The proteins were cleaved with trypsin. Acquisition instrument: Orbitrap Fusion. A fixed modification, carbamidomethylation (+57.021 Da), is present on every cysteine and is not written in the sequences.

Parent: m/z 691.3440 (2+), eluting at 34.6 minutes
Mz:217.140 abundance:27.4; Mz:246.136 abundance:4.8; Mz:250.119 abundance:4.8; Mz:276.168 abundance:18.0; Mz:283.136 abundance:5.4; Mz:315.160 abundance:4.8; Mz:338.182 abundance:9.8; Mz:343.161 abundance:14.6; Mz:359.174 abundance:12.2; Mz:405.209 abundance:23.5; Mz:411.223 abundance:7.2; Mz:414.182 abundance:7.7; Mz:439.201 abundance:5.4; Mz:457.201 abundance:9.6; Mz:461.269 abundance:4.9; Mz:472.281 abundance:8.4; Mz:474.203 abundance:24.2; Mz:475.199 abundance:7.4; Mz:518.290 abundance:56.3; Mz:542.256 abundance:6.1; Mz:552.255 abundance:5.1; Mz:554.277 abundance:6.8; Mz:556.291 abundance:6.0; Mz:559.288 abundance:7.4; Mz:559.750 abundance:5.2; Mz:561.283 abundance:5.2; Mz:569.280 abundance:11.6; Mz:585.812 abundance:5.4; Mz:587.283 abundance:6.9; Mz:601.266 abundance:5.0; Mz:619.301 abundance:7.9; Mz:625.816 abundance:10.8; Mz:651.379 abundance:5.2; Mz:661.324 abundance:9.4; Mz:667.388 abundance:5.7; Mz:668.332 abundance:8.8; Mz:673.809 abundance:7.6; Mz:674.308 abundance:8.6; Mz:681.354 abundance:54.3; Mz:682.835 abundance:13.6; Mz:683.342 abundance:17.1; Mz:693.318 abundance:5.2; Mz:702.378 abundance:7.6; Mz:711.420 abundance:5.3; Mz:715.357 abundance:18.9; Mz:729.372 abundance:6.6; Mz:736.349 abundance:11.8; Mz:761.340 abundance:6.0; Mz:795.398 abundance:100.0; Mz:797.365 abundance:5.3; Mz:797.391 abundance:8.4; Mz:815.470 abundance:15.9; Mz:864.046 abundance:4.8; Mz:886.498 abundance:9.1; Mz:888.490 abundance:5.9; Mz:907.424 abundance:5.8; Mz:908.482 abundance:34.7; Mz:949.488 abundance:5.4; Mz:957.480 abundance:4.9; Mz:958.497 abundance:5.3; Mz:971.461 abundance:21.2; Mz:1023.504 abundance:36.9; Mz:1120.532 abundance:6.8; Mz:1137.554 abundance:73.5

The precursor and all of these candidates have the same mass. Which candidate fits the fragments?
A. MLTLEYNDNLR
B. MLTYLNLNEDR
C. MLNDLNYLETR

Answer: C, MLNDLNYLETR.

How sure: 0.99
Assignments: a(2)+ at 217.14; y(2)+ at 276.17; internal LND at 343.16; b(3)+ at 359.17; y(3)+ at 405.21; internal NDLN at 457.20; b(4)+ at 474.20; y(4)+ at 518.29; a(5)+ at 559.29; y(9)++ at 569.28; b(5)+ at 587.28; y(10)++ at 625.82; y(5)+ at 681.35; parent-NH3++ at 682.84; parent-NH3++ 13C at 683.34; y(6)+ at 795.40; y(7)+ at 908.48; y(8)+ at 1023.50; y(9)-NH3+ at 1120.53; y(9)+ at 1137.55